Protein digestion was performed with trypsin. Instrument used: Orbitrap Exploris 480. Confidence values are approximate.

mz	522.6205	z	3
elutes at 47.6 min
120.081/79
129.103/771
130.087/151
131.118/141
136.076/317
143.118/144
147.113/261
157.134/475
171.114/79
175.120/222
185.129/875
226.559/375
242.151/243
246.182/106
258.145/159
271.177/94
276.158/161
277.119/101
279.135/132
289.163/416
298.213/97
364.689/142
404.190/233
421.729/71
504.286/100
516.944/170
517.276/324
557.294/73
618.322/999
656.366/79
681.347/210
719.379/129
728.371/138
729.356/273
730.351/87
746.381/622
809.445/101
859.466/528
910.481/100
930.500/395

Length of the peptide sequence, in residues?
Residue count: 13.

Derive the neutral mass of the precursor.
Neutral mass = 3 × (m/z − 1.00728) = 1564.840 Da.

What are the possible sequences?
{"KGIEEVTKYIEEK": "almost certain, 99%"}

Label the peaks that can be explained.
129.103,y1-H2O
136.076,immonium Y
147.113,y1
681.347,y5
516.944,parent-NH3^3
276.158,y2
258.145,y2-H2O
130.087,y1-NH3
719.379,y12^2
809.445,y6
910.481,y7
656.366,b6
557.294,b5
Probable co-eluting peptide: IALQTLDGGR, charge 2, m/z 522.30; its peaks: y1 175.120, b2 185.129, y3 289.163, b3 298.213, y4 404.190, y5 517.276, y6 618.322, y7 746.381, y8 859.466, y9 930.500